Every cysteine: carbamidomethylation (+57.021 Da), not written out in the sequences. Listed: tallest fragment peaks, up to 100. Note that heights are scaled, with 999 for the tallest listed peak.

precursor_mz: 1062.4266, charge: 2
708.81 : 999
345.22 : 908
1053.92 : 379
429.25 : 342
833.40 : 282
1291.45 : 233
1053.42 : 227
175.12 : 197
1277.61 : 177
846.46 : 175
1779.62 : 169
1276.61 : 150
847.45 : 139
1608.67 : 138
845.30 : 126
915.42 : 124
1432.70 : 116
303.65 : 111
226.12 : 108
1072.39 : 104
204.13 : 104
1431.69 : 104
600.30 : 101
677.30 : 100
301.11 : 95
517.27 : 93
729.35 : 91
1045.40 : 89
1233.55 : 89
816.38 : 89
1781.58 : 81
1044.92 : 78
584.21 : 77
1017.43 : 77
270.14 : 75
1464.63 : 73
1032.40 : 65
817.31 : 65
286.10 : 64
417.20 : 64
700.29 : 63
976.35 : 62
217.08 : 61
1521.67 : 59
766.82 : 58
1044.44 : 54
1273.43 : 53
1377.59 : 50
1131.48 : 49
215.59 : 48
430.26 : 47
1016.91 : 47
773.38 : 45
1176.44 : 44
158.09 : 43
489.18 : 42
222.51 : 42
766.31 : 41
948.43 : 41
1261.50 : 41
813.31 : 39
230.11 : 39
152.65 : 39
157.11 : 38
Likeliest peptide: [+42.0106]-SNGYEDHMAEDCRGDIGR
Chance of being right: 99%
Intensity explained: 52%; Cleavages seen: 9 of 17; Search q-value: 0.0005; From protein: ELAV-like protein 1 (ELAVL1, Q15717); Position in protein: 2-19; Protein's organism: Homo sapiens; Order not fixed by the main ion series: S1-G3, Y4-D6, A9-E10, C12-R13, G14-D15, I16-G17
Peak annotations:
- 175.12: y1
- 345.22: y3
- 517.27: y5
- 833.40: y7
- 948.43: y8
- 708.81: y12^2
- 301.11: b3
- 845.30: b7
- 976.35: b8
- 1291.45: b11
- 1779.62: b15
- 157.11: y1-H2O
- 158.09: y1-NH3
- 816.38: y7-NH3
- 1131.48: y10-NH3
- 700.29: y12-NH3^2
- 1273.43: b11-H2O
- 817.31: a7
- 1053.42: prec-H2O^2
- 1053.92: prec-NH3^2

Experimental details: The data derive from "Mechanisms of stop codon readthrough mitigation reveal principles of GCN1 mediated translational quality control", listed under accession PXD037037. Organisms in this study: Caenorhabditis elegans and Homo sapiens. Digestion was done with trypsin. Acquisition: HCD on Q Exactive HF.